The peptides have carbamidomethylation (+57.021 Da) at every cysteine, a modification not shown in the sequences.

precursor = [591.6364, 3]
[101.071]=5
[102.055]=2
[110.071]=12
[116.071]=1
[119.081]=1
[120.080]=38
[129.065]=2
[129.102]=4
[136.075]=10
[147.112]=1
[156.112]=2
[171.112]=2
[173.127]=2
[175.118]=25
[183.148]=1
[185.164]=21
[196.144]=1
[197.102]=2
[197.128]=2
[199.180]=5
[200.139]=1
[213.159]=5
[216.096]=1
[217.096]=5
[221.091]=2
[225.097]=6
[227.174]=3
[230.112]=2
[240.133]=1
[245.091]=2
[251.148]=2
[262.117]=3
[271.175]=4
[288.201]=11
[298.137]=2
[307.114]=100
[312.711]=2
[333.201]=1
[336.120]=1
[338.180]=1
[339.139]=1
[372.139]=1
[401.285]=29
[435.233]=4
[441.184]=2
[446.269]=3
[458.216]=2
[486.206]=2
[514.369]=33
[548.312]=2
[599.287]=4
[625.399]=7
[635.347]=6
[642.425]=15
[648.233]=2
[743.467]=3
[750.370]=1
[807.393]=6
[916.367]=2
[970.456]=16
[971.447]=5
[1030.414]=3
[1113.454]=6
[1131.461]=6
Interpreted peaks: immonium Q 101.071; immonium H 110.071; immonium F 120.080; y1 175.118; SH-CO internal 197.102; II-CO internal 199.180; NT internal 216.096; SH internal 225.097; II internal 227.174; TQ internal 230.112; b2-NH3 245.091; HL internal 251.148; b2 262.117; y2-NH3 271.175; y2 288.201; SHL internal 338.180; NSH internal 339.139; y3 401.285; b4 486.206; y4 514.369; b5 599.287; y5-NH3 625.399; y5 642.425; y6 743.467; b8 916.367; b9 1030.414; b10-H2O 1113.454; b10 1131.461
Top candidate: FNSHLSDDNTQIIIR
ID confidence: confident
Modifications: none
Calculated monoisotopic mass: 1771.8853 Da
Matched intensity: 51%
Cleavages seen: 10 of 14
Observed mass: 1771.887 Da
Order taken from the database: F1-N2, S3-H4, S6-D8

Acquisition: The sample was digested using trypsin. Mass spectrometer used: Q Exactive. Fragment peaks have been charge-reduced to 1+ wherever their charge could be determined.